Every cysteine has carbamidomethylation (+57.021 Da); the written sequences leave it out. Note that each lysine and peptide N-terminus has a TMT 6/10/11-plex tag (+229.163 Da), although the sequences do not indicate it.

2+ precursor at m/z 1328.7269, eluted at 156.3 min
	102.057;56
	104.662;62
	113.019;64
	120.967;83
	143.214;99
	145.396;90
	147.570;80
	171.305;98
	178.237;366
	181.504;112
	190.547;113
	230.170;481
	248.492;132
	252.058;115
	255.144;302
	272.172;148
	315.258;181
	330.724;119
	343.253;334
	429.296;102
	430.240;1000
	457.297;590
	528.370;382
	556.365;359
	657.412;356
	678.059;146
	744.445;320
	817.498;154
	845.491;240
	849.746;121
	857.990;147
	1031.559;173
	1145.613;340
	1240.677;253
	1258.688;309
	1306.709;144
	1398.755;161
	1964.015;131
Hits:
1) LNVTSTWNLASPLLSVSVDGTPR: high
Mods: only the fixed ones
Molecular formula: C115[13C]4H195N30[15N]O37
Mass error: -1.6 ppm
Matched intensity: 70%
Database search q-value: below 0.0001
Source protein: Propionyl-CoA carboxylase alpha chain, mitochondrial (PCCA, A0ABI7WMW2)
Residues: 621-643
Organism: Felis catus
Observed mass: 2655.439 Da
Assigned peaks:
  272.172 y2+
  430.240 y4+
  1240.677 y12+
  1398.755 y14+
  343.253 b1+
  457.297 b2+
  556.365 b3+
  657.412 b4+
  744.445 b5+
  845.491 b6+
  1145.613 b8+
  1258.688 b9+
  255.144 y2-NH3+
  315.258 a1+
  528.370 a3+
  817.498 a6+
  230.170 tag ion

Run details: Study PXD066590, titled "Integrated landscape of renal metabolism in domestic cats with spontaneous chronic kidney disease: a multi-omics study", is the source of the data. The sample comes from Felis catus. Sample conditions: material: kidney cortex. Proteins were proteolysed with trypsin. The peptides were measured on Orbitrap Fusion Lumos.